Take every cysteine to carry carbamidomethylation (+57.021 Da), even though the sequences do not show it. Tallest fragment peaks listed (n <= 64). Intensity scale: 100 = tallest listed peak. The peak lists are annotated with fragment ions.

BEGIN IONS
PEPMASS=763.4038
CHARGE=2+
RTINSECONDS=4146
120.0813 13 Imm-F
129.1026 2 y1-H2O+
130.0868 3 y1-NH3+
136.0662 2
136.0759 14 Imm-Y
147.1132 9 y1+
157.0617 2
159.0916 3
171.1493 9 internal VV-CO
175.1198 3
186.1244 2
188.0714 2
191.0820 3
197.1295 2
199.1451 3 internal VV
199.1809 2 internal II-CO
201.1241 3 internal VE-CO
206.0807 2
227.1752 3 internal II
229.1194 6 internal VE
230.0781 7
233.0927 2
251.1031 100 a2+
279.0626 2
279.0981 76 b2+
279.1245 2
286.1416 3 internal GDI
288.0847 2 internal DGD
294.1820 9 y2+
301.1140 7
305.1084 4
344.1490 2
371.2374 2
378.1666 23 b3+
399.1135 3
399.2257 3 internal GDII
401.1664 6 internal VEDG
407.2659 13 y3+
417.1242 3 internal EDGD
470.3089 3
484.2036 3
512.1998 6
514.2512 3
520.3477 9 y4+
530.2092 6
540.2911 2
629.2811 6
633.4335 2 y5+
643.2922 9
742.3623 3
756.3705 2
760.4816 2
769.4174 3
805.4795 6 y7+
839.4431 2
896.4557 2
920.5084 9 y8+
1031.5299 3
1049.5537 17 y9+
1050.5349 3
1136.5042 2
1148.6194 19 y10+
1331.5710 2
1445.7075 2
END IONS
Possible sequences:
- DYVVEDGDIILFK (90%)
Modified residues: none; Molecular formula: C71H108N14O23; Protein: Obg-like ATPase 1 (SMACR_04940, A0A8S8ZFH1); Residues: 584-596; Species: Sordaria macrospora; Measured neutral mass: 1524.793 Da

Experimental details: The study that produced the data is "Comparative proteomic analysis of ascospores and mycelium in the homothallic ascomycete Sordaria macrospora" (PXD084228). This sample is of Sordaria macrospora origin. Recorded for this sample: genotype: wild type; medium: SWG medium. Protease used: trypsin. Mass spectrometer Q Exactive HF, fragmentation HCD.